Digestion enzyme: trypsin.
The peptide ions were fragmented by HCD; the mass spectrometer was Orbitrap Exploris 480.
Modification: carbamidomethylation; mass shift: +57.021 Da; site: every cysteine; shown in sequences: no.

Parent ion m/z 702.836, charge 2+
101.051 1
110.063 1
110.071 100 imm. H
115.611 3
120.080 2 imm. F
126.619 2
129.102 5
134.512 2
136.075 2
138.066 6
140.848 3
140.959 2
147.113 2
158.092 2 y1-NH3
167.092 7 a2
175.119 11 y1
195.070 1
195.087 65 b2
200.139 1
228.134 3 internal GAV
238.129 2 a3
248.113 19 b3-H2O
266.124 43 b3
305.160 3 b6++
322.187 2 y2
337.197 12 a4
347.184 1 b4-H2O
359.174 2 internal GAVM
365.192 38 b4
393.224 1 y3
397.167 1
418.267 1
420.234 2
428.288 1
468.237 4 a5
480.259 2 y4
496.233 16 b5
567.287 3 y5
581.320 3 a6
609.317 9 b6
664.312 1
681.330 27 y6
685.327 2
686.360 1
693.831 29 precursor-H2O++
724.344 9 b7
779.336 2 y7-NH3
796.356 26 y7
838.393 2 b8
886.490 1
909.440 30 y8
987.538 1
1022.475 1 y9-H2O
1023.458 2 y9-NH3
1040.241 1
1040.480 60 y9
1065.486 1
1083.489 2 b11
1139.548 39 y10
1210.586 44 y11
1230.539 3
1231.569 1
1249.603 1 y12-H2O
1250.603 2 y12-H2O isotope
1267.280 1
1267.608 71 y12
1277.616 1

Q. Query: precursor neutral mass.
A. That works out to 1403.657 Da: (m/z − 1.00728) × 2.

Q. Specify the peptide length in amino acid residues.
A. 13 residues in total.

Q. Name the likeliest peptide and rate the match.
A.
- HGAVMIDNSSAFR (confidence 99%)